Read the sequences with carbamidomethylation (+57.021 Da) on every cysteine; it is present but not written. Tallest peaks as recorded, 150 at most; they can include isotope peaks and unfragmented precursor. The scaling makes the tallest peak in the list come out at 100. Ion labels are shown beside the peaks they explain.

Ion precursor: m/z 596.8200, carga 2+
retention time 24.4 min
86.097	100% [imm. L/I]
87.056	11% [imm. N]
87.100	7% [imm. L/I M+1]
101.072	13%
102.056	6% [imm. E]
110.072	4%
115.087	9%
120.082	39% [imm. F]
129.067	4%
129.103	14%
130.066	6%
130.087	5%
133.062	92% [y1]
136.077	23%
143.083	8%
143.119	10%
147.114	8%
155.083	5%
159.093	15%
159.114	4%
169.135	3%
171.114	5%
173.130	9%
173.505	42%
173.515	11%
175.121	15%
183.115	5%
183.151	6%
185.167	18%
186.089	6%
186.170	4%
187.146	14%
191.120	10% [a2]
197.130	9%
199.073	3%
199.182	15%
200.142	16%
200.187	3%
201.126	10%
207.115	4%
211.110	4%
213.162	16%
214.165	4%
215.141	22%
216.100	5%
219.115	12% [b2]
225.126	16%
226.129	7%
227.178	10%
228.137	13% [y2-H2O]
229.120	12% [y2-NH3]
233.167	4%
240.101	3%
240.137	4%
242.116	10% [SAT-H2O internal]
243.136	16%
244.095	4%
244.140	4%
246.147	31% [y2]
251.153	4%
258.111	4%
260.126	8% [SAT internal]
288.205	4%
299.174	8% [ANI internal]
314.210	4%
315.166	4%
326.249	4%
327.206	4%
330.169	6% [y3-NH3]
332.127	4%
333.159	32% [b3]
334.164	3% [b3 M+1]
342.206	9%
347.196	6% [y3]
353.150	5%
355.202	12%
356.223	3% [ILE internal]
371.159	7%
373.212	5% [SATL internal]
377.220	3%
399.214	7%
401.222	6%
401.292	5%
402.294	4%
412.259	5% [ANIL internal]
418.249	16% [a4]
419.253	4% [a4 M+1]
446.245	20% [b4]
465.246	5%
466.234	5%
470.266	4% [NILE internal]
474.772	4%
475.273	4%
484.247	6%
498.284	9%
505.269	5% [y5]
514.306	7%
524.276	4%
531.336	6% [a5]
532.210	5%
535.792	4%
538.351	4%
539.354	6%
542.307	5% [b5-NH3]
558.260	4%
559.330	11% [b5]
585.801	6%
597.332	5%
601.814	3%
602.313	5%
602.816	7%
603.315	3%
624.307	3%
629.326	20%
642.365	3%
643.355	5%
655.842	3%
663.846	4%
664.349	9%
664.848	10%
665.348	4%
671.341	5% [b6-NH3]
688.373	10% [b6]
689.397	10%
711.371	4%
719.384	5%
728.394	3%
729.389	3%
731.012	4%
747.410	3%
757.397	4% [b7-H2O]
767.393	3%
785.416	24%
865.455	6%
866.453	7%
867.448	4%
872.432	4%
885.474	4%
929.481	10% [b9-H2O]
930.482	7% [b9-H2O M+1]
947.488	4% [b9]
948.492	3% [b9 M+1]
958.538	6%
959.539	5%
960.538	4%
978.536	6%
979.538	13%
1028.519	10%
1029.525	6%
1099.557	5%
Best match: FANILESATLN - 99%
Modifications: none
Explained intensity: 39%
Cleavages seen: 8 of 10
From protein: Isocitrate dehydrogenase [NADP], mitochondrial (IDP1, P21954)
Residues: 372-382
Precursor neutral mass: 1191.625 Da
Peptide ends: one end was not made by the enzyme
Order not fixed by the main ion series: F1-A2, S7-A8

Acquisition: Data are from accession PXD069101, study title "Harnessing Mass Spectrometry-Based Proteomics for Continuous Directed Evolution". The sample comes from Saccharomyces cerevisiae. The sample was digested using trypsin. Fragmentation method: HCD.